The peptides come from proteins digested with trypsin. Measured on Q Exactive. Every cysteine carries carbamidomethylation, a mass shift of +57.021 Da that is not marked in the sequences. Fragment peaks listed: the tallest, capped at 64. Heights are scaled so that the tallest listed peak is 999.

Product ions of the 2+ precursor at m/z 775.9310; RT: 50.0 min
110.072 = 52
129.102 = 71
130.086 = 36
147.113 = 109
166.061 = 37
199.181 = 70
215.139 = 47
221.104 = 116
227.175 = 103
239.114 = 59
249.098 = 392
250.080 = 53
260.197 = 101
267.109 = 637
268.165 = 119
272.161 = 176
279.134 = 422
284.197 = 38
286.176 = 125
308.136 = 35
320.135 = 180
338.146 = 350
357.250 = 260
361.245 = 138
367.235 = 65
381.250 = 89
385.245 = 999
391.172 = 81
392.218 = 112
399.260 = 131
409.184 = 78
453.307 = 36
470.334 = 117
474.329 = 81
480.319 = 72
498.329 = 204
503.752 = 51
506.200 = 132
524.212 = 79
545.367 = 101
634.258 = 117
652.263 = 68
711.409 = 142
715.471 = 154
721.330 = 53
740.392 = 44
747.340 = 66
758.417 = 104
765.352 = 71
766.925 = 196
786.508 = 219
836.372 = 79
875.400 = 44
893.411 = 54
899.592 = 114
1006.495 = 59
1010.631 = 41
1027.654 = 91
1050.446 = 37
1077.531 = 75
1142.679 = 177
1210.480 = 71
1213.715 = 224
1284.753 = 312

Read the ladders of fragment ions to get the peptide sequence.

The uncharged mass of the precursor at m/z 775.9310 (2+) is 1549.847 Da.

y-ion ladder, read starting at the C-terminus, from H2O plus a proton (19.018):
y1 147.113: +128.095 = K
y2 260.197: +113.084 = L/I
y3 361.245: +101.048 = T
y4 474.329: +113.084 = L/I
y5 545.367: +71.038 = A
y7 715.471: +170.104 = possibly A + V, or G + L/I (order not shown)
y8 786.508: +71.037 = A
y9 899.592: +113.084 = L/I
y10 1027.654: +128.062 = Q
y11 1142.679: +115.025 = D
y12 1213.715: +71.036 = A
y13 1284.753: +71.038 = A
Last y -> MH+ (whole peptide): 266.10 = possibly E + H (order not shown)

Series: b; read from: N-terminus; start: a proton (1.007):
b2 267.109: +266.102 = possibly E + H (order not shown)
b3 338.146: +71.037 = A
b4 409.184: +71.038 = A
b5 524.212: +115.028 = D
b6 652.263: +128.051 = Q
b7 765.352: +113.089 = L/I
b? 893.411: +128.059 = possibly Q, or A + G (order not shown)
b? 1006.495: +113.084 = L/I
b? 1077.531: +71.036 = A

Joining the ladders at b 893.411 and y 715.471: 57.02 = G

Combined: [266.102 Da]AADQLAGLALTLK. These steps give only the mass of each gap. Each L may be isoleucine.

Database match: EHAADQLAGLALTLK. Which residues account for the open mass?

EH accounts for the 266.102 gap (calc. 266.102).
Whole peptide: calculated 1549.846 Da, measured 1549.847.

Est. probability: 0.99
Peaks accounted for: 147.11 y1, 260.20 y2, 361.25 y3, 474.33 y4, 545.37 y5, 715.47 y7, 786.51 y8, 899.59 y9, 1027.65 y10, 1142.68 y11, 1213.72 y12, 1284.75 y13, 711.41 y14²⁺, 267.11 b2, 338.15 b3, 409.18 b4, 524.21 b5, 652.26 b6, 765.35 b7, 893.41 b9, 1006.50 b10, 503.75 b10²⁺, 1077.53 b11, 129.10 y1-H2O, 130.09 y1-NH3, 385.25 y8-NH3²⁺, 1010.63 y10-NH3, 249.10 b2-H2O, 320.14 b3-H2O, 391.17 b4-H2O, 506.20 b5-H2O, 634.26 b6-H2O, 747.34 b7-H2O, 875.40 b9-H2O, 239.11 a2, 766.93 precursor-H2O²⁺, 215.14 int LT, 268.17 int ALT-H2O, 286.18 int ALT, 399.26 int LALT, 110.07 H immonium